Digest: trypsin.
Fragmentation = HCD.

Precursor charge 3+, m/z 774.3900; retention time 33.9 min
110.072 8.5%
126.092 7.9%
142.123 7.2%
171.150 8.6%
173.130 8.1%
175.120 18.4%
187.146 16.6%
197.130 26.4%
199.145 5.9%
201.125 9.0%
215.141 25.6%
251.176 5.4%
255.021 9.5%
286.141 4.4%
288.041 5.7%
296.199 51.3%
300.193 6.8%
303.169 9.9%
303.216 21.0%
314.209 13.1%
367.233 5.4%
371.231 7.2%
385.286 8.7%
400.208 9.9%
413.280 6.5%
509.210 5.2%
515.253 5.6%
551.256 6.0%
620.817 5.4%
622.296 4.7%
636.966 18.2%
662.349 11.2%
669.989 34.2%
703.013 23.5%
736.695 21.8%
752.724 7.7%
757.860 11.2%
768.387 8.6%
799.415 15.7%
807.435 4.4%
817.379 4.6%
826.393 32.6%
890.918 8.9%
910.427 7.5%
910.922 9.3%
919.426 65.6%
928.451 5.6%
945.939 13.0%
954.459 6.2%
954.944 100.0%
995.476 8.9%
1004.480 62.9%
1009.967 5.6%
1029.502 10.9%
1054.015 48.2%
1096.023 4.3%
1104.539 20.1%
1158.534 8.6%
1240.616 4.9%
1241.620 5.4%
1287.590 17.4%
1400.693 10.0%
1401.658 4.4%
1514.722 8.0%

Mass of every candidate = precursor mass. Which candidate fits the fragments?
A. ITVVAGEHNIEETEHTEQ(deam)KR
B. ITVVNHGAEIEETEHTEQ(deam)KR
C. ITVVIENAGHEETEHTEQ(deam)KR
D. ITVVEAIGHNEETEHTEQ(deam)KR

A: ITVVAGEHNIEETEHTEQ(deam)KR. Looking at matched b and y ions, we get 24 for A, 18 for B, 18 for C and 18 for D.

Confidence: 0.99
Explained peaks: 110.072 is immonium H, 171.150 is internal VV-CO, 173.130 is internal TV-CO, 175.120 is y1, 187.146 is a2, 197.130 is b2-H2O, 199.145 is internal VV, 201.125 is internal TV, 215.141 is b2, 296.199 is b3-H2O, 300.193 is internal TVV, 303.216 is y2, 314.209 is b3, 371.231 is internal TVVA, 385.286 is a4, 400.208 is y6++, 413.280 is b4, 515.253 is y8++, 662.349 is y5, 669.989 is y17+++, 703.013 is y18+++, 736.695 is y19+++, 757.860 is y12++, 768.387 is parent-H2O+++, 799.415 is y6, 807.435 is b8, 817.379 is y13-H2O++, 826.393 is y13++, 890.918 is y14++, 910.922 is y15-NH3++, 919.426 is y15++, 928.451 is y7, 945.939 is y16-H2O++, 954.944 is y16++, 995.476 is y17-H2O++, 1004.480 is y17++, 1009.967 is b18++, 1029.502 is y8, 1054.015 is y18++, 1096.023 is y19-NH3++, 1104.539 is y19++, 1158.534 is y9, 1287.590 is y10, 1514.722 is y12